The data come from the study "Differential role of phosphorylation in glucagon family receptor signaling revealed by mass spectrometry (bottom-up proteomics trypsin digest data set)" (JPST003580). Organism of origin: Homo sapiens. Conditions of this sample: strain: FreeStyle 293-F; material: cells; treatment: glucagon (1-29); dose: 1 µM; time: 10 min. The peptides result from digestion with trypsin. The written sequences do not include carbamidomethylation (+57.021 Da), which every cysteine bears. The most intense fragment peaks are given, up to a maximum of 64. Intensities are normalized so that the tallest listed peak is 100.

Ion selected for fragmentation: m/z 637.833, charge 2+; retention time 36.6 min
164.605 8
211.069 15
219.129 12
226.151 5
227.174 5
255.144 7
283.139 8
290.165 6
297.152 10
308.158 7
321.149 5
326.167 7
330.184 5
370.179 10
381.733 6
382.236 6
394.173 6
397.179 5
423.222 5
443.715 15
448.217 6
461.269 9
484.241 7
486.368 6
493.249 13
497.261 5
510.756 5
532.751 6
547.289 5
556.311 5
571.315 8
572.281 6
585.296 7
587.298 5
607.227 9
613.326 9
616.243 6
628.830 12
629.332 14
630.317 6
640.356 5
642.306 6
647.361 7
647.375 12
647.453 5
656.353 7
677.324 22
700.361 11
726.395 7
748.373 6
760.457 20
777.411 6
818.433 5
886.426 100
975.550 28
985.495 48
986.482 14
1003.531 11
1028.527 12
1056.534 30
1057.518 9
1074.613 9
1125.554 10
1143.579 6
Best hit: LRETAEADVASL 99%
Theoretical neutral mass: 1273.6514 Da
Share of listed intensity explained: 43%
Backbone bonds with an ion: 6 of 11
Precursor neutral mass: 1273.651 Da
Peptide ends: one end was not made by the enzyme
Annotation: b8 886.43, b9 985.50, b10 1056.53, b8 2+ 443.72, parent-NH3 2+ 629.33, b9 2+ 493.25, parent-H2O 2+ 628.83, a10 1028.53, b6 700.36, b11-H2O 1125.55, b5 571.32, b9-H2O 2+ 484.24, y3 290.17, b11 2+ 572.28, b11 1143.58